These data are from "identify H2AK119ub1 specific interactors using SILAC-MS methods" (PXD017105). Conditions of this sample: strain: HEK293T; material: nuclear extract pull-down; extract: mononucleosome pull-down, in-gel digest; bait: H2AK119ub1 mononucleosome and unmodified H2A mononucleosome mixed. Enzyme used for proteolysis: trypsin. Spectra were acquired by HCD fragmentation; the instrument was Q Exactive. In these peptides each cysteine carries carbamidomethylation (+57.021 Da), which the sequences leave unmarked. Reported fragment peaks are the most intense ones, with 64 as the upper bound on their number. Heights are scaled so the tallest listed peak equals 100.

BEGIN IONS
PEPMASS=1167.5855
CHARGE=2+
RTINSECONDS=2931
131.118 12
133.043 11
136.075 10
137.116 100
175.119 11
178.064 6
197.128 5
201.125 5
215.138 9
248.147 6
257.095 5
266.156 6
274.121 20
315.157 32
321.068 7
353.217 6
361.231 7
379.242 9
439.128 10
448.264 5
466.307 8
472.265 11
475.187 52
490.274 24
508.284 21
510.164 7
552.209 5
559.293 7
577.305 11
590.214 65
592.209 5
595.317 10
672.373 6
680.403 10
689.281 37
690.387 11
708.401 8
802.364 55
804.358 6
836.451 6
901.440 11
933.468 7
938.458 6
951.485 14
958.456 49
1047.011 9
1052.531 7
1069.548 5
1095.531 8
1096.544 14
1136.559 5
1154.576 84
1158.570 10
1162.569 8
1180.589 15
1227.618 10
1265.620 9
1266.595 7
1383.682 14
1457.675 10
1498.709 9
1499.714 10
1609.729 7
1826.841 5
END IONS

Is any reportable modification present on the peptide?
Reportable modification: yes; a heavy SILAC label on K3 and a heavy SILAC label on K20.

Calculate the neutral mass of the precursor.
2333.156 Da, from (m/z − 1.00728) × 2.

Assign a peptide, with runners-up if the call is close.
ELK[+8.0142]ESLQDTQPVGVLVDCCK[+8.0142] 0.98

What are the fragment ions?
- 133.043: Imm-C(cam)
- 137.116: y1-H2O+
- 197.128: PV internal
- 215.138: a2+
- 248.147: K[+8.0142]E-H2O internal
- 266.156: K[+8.0142]E internal
- 315.157: y2+
- 321.068: CC internal
- 353.217: PVGV internal
- 361.231: b3-H2O+
- 379.242: b3+
- 475.187: y3+
- 490.274: b4-H2O+
- 508.284: b4+
- 577.305: b5-H2O+
- 590.214: y4+
- 595.317: b5+
- 680.403: a6+
- 689.281: y5+
- 690.387: b6-H2O+
- 708.401: b6+
- 802.364: y6+
- 836.451: b7+
- 901.440: y7+
- 933.468: b8-H2O+
- 951.485: b8+
- 958.456: y8+
- 1052.531: b9+
- 1136.559: y10-H2O+
- 1154.576: y10+
- 1158.570: parent-H2O++
- 1162.569: b10-H2O+
- 1180.589: b10+
- 1383.682: y12+
- 1498.709: y13+
- 1499.714: y13+ 13C
- 1609.729: y14-NH3+

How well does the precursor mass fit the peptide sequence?
The mass error is -0.6 ppm, as the calculated m/z is 1167.5862.

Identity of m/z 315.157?
m/z 315.157 corresponds to y2+, i.e. the last 2 residues (CK), charge 1+.